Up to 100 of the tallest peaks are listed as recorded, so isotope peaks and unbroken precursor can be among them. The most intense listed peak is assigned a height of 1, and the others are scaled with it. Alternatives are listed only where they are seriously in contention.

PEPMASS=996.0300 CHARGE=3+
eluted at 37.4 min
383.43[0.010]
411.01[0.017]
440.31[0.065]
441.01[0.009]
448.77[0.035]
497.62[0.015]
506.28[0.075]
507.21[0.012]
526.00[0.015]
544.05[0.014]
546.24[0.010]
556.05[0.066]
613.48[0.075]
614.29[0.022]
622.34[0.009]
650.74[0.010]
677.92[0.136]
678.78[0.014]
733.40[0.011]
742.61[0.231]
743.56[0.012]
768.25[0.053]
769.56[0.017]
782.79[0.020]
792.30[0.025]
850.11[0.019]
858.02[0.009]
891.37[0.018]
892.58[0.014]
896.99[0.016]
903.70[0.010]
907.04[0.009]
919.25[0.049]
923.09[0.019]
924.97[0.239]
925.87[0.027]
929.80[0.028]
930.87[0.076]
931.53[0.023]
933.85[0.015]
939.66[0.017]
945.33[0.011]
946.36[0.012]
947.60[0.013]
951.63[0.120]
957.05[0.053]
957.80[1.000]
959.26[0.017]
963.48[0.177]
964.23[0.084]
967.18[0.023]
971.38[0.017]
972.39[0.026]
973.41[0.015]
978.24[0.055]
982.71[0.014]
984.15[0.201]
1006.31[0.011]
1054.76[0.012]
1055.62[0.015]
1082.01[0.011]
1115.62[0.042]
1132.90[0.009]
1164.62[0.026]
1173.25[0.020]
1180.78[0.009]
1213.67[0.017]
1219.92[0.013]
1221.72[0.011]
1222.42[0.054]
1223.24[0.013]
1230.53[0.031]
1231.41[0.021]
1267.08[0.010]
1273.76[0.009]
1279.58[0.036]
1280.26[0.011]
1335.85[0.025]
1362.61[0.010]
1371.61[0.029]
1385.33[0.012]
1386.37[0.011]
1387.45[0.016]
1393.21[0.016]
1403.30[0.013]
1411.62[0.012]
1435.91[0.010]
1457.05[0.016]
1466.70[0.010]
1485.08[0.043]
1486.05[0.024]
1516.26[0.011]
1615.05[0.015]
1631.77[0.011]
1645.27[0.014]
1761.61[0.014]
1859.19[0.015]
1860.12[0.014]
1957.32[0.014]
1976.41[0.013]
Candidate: unidentified
Precursor neutral mass: 2985.068 Da

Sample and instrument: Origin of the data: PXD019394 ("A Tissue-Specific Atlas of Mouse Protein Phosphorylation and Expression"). organism=Mus musculus. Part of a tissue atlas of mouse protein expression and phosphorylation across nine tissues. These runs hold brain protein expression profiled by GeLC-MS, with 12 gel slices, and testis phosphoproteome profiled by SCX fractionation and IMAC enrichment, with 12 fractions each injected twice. Sample conditions: run type: fraction series; material: testis; extract: phosphopeptides, SCX-IMAC enrichment; fraction: 12. Protein digestion was performed with trypsin. These are CID spectra acquired on LTQ Orbitrap. Fragment m/z values are accurate only to about 0.5.